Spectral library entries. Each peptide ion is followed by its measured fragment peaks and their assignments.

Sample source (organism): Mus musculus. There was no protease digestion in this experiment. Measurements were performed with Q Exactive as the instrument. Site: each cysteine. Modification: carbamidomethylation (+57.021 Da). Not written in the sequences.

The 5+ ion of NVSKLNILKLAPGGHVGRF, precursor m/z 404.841
826.429 100 <y8>
129.102 47
1807.068 31 <y17>
729.378 22 <y7>
1591.938 19 <y15>
897.466 17 <y9>
120.081 17 <imm(F)>
1138.645 15 <y11>
110.072 15 <imm(H)>
186.123 15 <a2>
478.276 15 <y4>
637.322 12
379.208 12 <y3>
615.336 9 <y5>
173.128 8
679.365 8
127.086 8
1010.545 8 <y10>
672.354 7 <y6>
433.259 7 <b8-17(2+)>
1175.653 7
1211.671 6
143.118 6
854.466 6
1251.738 6 <y12>
141.102 6 <internal AP-28>
455.260 6
1474.799 5
1478.857 5 <y14>
245.128 5
169.097 5 <internal AP>
670.343 5
1367.797 5
183.112 5
431.260 4
201.123 4
1545.844 4
1081.704 4
341.218 4 <internal LNI>
157.133 4
How sure: 99%